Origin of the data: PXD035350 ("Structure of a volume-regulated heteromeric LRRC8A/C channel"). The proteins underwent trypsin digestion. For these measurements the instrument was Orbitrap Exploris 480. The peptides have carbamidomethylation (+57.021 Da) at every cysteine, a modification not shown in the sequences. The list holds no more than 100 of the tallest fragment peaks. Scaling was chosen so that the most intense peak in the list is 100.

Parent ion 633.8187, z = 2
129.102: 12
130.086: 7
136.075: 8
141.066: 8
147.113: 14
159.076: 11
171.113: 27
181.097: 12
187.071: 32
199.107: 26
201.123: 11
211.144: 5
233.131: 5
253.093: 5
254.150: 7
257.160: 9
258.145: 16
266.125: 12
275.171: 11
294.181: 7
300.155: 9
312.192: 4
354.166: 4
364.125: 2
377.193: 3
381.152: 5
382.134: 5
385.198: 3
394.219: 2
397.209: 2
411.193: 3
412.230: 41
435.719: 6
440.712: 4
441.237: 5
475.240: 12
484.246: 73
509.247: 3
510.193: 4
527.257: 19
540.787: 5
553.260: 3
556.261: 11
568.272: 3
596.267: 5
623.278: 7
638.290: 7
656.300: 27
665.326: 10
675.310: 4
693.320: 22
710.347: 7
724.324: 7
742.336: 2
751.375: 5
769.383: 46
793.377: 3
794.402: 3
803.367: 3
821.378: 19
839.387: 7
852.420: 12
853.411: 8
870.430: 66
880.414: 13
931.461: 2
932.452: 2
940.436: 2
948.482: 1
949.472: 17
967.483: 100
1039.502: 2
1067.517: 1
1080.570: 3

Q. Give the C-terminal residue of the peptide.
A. Lysine, symbol K.

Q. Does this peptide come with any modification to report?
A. None to report.

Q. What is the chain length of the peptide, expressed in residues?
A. Its length is 11 residues.

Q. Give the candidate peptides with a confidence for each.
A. ADLPTLEDHQK, 99%

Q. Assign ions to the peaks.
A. 129.102 -> y1-H2O, 130.086 -> y1-NH3, 147.113 -> y1, 159.076 -> a2, 171.113 -> PT-CO internal, 181.097 -> PT-H2O internal, 187.071 -> b2, 199.107 -> PT internal, 211.144 -> LP internal, 253.093 -> DH internal, 257.160 -> y2-H2O, 258.145 -> y2-NH3, 266.125 -> HQ internal, 275.171 -> y2, 294.181 -> LPT-H2O internal, 300.155 -> b3, 312.192 -> LPT internal, 364.125 -> EDH-H2O internal, 381.152 -> DHQ internal, 382.134 -> EDH internal, 385.198 -> y6²⁺, 394.219 -> y3-H2O, 397.209 -> b4, 412.230 -> y3, 435.719 -> y7²⁺, 441.237 -> PTLE internal, 475.240 -> y8-H2O²⁺, 484.246 -> y8²⁺, 509.247 -> y4-H2O, 510.193 -> EDHQ internal, 527.257 -> y4, 540.787 -> y9²⁺, 556.261 -> PTLED internal, 638.290 -> y5-H2O, 656.300 -> y5, 693.320 -> PTLEDH internal, 751.375 -> y6-H2O, 769.383 -> y6, 852.420 -> y7-H2O, 853.411 -> y7-NH3, 870.430 -> y7, 949.472 -> y8-H2O, 967.483 -> y8, 1080.570 -> y9

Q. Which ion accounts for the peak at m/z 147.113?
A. m/z 147.113 represents y1, namely the last residue (K), charge 1+.